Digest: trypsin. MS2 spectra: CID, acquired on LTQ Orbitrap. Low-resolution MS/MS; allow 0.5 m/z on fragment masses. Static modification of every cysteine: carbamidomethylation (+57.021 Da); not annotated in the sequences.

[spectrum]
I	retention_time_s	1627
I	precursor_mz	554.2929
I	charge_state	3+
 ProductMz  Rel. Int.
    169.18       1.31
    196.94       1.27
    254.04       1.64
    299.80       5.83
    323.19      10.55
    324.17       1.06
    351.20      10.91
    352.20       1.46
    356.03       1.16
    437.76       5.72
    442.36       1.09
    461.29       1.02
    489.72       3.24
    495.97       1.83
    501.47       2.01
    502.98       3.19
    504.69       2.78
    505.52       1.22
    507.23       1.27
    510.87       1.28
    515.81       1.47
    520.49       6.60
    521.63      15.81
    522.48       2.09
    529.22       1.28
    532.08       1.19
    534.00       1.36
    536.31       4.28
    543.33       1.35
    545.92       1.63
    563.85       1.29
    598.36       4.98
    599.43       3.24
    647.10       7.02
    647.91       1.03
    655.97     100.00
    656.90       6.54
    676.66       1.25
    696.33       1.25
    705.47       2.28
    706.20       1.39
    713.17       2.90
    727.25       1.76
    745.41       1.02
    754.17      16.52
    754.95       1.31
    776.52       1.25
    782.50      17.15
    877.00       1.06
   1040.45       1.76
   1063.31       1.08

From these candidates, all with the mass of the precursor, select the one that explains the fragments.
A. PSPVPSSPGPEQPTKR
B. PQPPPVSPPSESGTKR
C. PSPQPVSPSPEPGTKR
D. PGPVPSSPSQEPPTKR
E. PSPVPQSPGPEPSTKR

Answer: D

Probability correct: 99%
Ions assigned:
y5^2: 299.80
a4: 323.19
b4: 351.20
b4 13C: 352.20
y12^3: 437.76
y4: 501.47
y14^3: 502.98
y9^2: 520.49
y5: 598.36
y12^2: 655.97
y13^2: 705.47
y14^2: 754.17
y15^2: 782.50